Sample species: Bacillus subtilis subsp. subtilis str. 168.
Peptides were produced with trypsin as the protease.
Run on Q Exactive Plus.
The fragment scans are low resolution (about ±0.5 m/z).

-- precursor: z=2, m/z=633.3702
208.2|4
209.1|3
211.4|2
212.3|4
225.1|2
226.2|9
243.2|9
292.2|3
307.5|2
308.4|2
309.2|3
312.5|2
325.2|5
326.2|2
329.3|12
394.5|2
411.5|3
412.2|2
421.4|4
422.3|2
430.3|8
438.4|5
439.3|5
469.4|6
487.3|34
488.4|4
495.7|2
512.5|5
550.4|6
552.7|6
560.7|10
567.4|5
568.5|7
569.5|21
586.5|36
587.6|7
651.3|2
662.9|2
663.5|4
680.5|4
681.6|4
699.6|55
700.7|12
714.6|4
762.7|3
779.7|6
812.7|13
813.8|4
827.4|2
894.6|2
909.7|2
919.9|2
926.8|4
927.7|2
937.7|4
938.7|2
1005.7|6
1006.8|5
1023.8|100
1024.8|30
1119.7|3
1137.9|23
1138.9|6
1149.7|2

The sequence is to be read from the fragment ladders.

At charge 2+, a precursor m/z of 633.3702 gives a neutral mass of 1264.726 Da.

Stepping through the y ions from the C-terminus, beginning from water plus a proton (19.018):
y 329.3: +310.3 = tentatively F + Y, or M(+15.99) + Y, order unknown
y 430.3: +101.0 = T
y 487.3: +57.0 = G
y 586.5: +99.2 = V
y 699.6: +113.1 = L/I
y 812.7: +113.1 = L/I
y 926.8: +114.1 = N
y 1023.8: +97.0 = P
y 1137.9: +114.1 = N
What remains between the final y ion and the whole peptide (MH+)? 127.8 = K/Q

b series from the N-terminal end, starting value H+ (1.007):
b2 243.2: +242.2 = tentatively E + L/I, or K/Q + N, order unknown
b 567.4: +324.2 = an unresolved gap
b 680.5: +113.1 = L/I
b 779.7: +99.2 = V
b 937.7: +158.0 = tentatively A + S, or G + T, order unknown
The whole peptide (MH+ - H2O) lies 310.0 above the last b ion, matching tentatively F + Y, or M(+15.99) + Y, order unknown

Partial sequence: (K/Q)NPNLLVGT(310.3 Da). Any L could be I.

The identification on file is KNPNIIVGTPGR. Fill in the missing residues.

The gap of 310.3 is PGR, calculated 310.175.
The peptide's calculated mass is 1264.725 Da.

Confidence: 0.99
Fragment assignments: {"y3": 329.3, "y4": 430.3, "y5": 487.3, "y6": 586.5, "y7": 699.6, "y8": 812.7, "y9": 926.8, "y10": 1023.8, "y10++": 512.5, "y11": 1137.9, "b2": 243.2, "b5": 567.4, "b6": 680.5, "b7": 779.7, "b9": 937.7, "y6-H2O": 568.5, "y10-H2O": 1005.7, "y11-H2O++": 560.7, "b2-NH3": 226.2, "b5-NH3": 550.4, "b6-NH3": 663.5, "b7-NH3": 762.7, "y6-NH3 or y11++": 569.5, "y5 isotope": 488.4, "y6 isotope": 587.6, "y7 isotope": 700.7, "y8 isotope": 813.8, "y9 isotope": 927.7, "b9 isotope": 938.7, "y10 isotope": 1024.8, "y11 isotope": 1138.9}